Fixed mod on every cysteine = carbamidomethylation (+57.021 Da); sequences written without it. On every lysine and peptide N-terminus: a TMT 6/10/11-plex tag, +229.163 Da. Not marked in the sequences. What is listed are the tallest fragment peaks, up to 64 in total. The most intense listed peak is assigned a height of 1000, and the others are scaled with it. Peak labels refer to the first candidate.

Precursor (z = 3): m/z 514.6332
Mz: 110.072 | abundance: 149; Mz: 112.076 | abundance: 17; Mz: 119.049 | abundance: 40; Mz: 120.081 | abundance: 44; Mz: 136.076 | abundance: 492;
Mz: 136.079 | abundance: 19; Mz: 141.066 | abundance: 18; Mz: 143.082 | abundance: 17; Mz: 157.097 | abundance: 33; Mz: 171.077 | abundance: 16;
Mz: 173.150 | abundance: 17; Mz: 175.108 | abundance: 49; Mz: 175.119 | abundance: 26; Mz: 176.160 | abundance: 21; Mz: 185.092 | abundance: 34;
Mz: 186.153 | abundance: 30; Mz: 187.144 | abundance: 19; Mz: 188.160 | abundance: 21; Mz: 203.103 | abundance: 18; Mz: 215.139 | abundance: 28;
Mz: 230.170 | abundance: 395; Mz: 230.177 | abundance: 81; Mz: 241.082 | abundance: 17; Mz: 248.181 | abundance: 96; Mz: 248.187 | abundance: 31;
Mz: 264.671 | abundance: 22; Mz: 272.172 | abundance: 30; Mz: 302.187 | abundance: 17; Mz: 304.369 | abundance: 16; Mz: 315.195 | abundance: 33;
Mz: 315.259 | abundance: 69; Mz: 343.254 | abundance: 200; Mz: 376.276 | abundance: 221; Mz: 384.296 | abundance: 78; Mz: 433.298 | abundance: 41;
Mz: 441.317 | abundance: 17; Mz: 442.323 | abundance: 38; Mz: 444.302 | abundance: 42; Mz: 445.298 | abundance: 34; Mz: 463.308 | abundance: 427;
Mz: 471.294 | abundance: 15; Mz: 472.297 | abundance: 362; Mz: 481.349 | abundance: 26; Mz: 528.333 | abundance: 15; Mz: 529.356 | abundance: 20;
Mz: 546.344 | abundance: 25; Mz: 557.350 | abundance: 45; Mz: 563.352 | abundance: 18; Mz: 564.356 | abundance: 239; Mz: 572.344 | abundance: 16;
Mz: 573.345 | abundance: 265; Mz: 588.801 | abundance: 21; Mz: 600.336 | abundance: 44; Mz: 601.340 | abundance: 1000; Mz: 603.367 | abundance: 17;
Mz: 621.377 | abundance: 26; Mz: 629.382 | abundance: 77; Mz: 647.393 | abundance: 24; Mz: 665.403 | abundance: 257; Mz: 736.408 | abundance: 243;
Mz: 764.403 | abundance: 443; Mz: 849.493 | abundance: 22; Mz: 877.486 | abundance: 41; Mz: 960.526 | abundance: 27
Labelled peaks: 601.34 [b3] | 136.08 [immonium Y] | 764.40 [b4] | 463.31 [y2] | 230.17 [intact tag] | 472.30 [b2] | 573.35 [a3] | 665.40 [y4] | 736.41 [a4] | 564.36 [y3] | 376.28 [y1] | 343.25 [b1] | 315.26 [a1] | 175.11 [internal-TT-CO] | 444.30 [a2] | 877.49 [b5] | 185.09 [internal-TT-H2O] | 445.30 [y2-H2O] | 215.14 [internal-IT] | 960.53 [b6-H2O] | 546.34 [y3-H2O] | 647.39 [y4-H2O] | 849.49 [a5] | 187.14 [internal-IT-CO] | 203.10 [internal-TT]
ID: LEEYITTSK - 99%
Modifications: only the fixed ones; Chemical formula: C64[13C]8H118N12[15N]2O22; Protein match: Structural maintenance of chromosomes protein 1A (SMC1A, Q14683); Protein's organism: Homo sapiens; Precursor neutral mass: 1540.878 Da; Order not fixed by the main ion series: none

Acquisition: Sample: Homo sapiens. Methanol/chloroform precipitation, urea lysis, LysC/trypsin digestion, C18 SepPak desalting, TMT labelling, pooling, high-pH reversed-phase fractionation (8 fractions); Q Exactive HF. The sample: run type: fraction series; material: cells; fraction: 4. Cleavage enzyme: trypsin. The mass spectrometer used was Q Exactive HF, with HCD as the fragmentation method.